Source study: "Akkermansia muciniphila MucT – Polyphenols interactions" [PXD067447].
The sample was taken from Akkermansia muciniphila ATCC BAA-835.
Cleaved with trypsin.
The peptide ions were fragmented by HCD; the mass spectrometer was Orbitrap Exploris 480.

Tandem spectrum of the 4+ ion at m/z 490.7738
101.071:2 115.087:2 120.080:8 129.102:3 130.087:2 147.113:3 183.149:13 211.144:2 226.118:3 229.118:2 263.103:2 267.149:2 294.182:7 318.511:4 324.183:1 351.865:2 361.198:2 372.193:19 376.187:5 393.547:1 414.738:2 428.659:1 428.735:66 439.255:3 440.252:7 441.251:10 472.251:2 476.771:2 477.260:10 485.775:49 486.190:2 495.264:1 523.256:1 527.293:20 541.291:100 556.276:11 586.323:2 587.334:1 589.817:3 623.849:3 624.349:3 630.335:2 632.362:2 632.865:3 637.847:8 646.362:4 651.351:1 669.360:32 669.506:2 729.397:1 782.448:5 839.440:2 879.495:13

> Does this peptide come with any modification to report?
No.

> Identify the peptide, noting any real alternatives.
LRSDRDLPQPILDFFK
Match confidence: very strong

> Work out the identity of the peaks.
101.071 -> imm(Q); 120.080 -> imm(F); 129.102 -> y1-H2O; 130.087 -> y1-NH3; 147.113 -> y1; 183.149 -> internal LP-CO; 211.144 -> internal LP; 226.118 -> internal PQ; 229.118 -> internal DL; 263.103 -> internal DF; 294.182 -> y2; 318.511 -> b8+++; 361.198 -> b9+++; 372.193 -> b6++; 376.187 -> internal LDF; 393.547 -> b10+++; 428.735 -> b7++; 439.255 -> internal PILD; 440.252 -> y7++; 441.251 -> y3; 472.251 -> b4; 477.260 -> b8++; 523.256 -> internal LDFF; 541.291 -> b9++; 556.276 -> y4; 586.323 -> internal PILDF; 589.817 -> b10++; 637.847 -> b11-NH3++; 646.362 -> b11++; 651.351 -> y5-H2O; 669.360 -> y5; 782.448 -> y6; 839.440 -> b7-NH3; 879.495 -> y7

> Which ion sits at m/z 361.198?
The peak at m/z 361.198 is the ion b9+++, which here means the first 9 residues (LRSDRDLPQ), charge 3+.

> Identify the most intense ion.
At m/z 541.291: b9++, corresponding to the first 9 residues (LRSDRDLPQ), charge 2+.

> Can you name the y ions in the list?
y1, y2, y3, y4, y5, y6 and y7.